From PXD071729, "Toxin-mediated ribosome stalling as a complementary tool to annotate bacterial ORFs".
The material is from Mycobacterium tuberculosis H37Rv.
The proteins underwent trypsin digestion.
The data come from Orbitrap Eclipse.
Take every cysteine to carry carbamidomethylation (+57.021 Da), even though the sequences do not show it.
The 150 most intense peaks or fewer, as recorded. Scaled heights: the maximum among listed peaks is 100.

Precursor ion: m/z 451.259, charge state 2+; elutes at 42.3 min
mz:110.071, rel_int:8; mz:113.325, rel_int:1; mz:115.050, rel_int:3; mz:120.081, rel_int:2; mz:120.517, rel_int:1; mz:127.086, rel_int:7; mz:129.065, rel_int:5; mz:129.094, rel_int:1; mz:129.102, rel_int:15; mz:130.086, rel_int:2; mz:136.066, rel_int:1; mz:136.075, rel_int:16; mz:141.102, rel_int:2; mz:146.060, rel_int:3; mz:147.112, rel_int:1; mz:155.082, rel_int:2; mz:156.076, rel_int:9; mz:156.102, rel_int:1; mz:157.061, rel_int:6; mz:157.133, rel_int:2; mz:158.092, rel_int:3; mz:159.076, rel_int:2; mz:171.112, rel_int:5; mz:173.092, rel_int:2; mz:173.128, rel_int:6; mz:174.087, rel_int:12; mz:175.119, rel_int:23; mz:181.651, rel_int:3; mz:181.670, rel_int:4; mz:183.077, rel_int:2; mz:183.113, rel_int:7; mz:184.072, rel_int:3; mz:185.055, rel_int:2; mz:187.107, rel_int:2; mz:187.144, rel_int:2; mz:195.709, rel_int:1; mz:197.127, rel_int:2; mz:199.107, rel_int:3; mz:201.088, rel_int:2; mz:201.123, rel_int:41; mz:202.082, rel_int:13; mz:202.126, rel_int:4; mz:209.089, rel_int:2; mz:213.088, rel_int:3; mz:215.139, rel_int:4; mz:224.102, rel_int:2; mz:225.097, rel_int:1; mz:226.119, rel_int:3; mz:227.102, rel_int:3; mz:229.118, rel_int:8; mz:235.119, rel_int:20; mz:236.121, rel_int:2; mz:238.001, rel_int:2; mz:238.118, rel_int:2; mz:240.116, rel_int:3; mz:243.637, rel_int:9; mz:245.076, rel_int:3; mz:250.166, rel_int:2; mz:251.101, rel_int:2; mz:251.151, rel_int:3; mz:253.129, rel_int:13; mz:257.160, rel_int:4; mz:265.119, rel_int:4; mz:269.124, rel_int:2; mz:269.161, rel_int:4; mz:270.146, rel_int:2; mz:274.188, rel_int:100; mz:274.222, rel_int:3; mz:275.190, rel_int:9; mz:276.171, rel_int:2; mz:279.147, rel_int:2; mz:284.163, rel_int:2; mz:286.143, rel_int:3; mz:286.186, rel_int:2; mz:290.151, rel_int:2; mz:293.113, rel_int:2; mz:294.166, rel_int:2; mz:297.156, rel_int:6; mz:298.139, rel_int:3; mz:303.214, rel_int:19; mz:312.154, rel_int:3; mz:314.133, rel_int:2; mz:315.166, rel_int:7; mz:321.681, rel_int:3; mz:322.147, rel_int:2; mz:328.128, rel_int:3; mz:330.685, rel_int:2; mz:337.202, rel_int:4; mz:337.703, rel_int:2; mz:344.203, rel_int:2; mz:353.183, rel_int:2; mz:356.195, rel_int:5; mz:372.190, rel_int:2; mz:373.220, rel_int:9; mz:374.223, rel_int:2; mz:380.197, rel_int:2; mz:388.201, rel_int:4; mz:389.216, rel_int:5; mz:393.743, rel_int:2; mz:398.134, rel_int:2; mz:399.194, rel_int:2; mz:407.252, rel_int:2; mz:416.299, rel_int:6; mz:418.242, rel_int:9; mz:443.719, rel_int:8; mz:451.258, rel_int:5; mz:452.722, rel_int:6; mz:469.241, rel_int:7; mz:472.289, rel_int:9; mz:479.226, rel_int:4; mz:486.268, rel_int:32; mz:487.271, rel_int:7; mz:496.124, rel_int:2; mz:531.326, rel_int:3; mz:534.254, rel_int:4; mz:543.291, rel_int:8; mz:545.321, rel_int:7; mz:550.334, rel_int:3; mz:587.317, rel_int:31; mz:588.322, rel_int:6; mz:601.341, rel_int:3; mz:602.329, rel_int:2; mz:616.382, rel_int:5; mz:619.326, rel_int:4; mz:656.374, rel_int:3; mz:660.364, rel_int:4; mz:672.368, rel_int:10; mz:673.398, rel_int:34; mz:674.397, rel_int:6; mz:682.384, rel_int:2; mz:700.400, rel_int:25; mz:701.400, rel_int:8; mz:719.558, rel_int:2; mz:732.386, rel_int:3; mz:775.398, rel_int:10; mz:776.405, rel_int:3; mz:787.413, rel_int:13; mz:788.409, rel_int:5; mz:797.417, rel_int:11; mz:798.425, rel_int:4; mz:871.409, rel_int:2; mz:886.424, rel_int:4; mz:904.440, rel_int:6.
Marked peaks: 147.112 y1 +K; 303.214 y2 +R; 416.299 y3 +L; 616.382 y5 +AE; 673.398 y6 +G; 337.202 y6++; 393.743 y7++ +L; 229.118 b2 +DL; 286.143 b3 +G; 129.102 y1-H2O; 130.086 y1-NH3; 286.186 y2-NH3; 656.374 y6-NH3; 201.123 a2; 451.258 p++; 202.126 a2 iso1; 337.703 y6++ iso1; 674.397 y6 iso1
Top candidate: DLGAELRK
Conf.: likely
Other possibilities: none close
Another precursor seems to contribute: NSLTPDVR, 2+, precursor 451.24. Ions: 175.119 y1; 202.082 b2; 274.188 y2; 315.166 b3; 389.216 y3; 486.268 y4; 587.317 y5; 700.400 y6